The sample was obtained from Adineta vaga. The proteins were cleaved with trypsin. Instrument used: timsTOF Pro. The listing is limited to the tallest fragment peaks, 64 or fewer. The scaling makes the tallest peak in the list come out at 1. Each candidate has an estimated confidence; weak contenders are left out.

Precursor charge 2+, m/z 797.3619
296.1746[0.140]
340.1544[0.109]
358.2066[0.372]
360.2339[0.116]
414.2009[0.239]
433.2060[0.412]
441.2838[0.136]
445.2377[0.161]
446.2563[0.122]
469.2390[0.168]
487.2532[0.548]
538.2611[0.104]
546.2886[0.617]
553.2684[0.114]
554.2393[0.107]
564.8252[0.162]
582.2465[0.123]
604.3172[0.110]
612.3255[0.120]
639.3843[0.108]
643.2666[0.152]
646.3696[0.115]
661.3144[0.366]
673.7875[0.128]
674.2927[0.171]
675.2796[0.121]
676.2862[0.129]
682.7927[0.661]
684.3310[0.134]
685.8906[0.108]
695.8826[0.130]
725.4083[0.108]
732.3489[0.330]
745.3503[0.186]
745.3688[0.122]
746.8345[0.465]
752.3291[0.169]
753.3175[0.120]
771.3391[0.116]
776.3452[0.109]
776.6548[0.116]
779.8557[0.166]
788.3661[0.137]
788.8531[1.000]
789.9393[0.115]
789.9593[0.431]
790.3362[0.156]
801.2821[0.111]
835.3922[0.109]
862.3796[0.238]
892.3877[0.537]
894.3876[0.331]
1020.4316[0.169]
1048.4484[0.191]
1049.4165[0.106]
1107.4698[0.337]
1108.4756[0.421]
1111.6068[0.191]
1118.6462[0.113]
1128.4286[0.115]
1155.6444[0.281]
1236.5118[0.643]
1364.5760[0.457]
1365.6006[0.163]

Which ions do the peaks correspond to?
  433.2060 y3+
  546.2886 y4+
  661.3144 y5+
  732.3489 y6+
  892.3877 y7+
  1020.4316 y8+
  1107.4698 y9+
  554.2393 y9++
  1236.5118 y10+
  1364.5760 y11+
  682.7927 y11++
  746.8345 y12++
  358.2066 b3+
  487.2532 b4+
  862.3796 b7+
  1048.4484 b9+
  673.7875 y11-H2O++
  469.2390 b4-H2O+
  684.3310 b6-H2O+
  788.3661 parent-H2O++
  788.8531 parent-NH3++
  674.2927 y11-H2O++ 13C
  1108.4756 y9+ 13C

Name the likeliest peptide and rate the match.
TKQESQC[+57.0215]ADLEER
P(correct): 0.99

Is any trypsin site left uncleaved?
The number of missed sites is 1: after K2.

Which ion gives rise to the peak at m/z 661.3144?
For m/z 661.3144, the assignment is y5+: the last 5 residues (DLEER), charge 1+.